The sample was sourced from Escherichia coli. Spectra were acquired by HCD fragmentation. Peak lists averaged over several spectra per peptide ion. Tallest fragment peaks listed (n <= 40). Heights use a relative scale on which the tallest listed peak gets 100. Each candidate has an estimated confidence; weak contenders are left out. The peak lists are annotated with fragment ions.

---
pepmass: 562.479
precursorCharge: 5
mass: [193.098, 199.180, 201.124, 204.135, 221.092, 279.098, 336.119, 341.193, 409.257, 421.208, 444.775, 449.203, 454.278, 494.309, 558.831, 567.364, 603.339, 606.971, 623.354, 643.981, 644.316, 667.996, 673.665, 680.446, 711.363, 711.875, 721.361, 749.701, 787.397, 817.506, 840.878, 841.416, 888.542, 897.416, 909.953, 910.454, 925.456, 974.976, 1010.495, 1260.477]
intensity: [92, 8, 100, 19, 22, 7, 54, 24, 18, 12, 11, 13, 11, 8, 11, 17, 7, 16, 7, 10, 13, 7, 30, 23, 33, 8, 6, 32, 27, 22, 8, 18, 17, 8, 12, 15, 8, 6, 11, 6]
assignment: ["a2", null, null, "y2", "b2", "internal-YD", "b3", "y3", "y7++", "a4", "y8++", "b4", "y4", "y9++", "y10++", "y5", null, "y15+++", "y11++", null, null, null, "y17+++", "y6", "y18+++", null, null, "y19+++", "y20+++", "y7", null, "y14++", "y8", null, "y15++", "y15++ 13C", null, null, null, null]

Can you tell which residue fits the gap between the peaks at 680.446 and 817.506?
The interval measures 137.060 and matches histidine (H), residue mass 137.059.

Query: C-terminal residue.
It is lysine (K).

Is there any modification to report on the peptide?
Yes, carbamidomethylation on C11.

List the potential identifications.
GYDILDLAEHC[Carbamidomethyl]EFEEVAHLLIHGK
Probability correct: 99%

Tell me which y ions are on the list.
y2, y3, y4, y5, y6, y7, y8, y9, y10, y11, y14, y15, y17, y18, y19 and y20.